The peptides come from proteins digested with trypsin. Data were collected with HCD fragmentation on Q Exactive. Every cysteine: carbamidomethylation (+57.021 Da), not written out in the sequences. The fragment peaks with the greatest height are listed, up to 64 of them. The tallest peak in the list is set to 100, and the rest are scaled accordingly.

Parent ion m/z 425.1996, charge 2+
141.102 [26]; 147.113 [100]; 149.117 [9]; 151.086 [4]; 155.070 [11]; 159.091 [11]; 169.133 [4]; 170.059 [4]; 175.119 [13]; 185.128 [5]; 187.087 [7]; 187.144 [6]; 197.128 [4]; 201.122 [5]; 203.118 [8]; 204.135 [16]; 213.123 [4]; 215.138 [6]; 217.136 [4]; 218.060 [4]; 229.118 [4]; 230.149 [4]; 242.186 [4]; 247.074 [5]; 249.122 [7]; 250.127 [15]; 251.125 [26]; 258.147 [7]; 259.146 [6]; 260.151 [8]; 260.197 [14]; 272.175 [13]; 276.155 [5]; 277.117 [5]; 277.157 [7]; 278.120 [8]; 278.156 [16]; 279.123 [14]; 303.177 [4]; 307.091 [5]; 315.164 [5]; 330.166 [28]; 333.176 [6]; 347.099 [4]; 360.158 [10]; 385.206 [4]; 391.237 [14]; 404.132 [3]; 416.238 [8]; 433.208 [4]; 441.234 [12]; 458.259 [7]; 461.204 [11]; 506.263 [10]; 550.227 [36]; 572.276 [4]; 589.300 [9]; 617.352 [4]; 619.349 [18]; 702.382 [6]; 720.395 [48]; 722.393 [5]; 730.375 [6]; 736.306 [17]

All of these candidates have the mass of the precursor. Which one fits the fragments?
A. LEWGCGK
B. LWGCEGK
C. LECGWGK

Answer: B

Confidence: firm, 98%
Assigned peaks:
- 147.11: y1
- 550.23: y5
- 736.31: y6
- 204.14: y2
- 272.18: a2
- 159.09: imm(W)
- 333.18: y3
- 315.16: y3-H2O
- 347.10: int(GCE)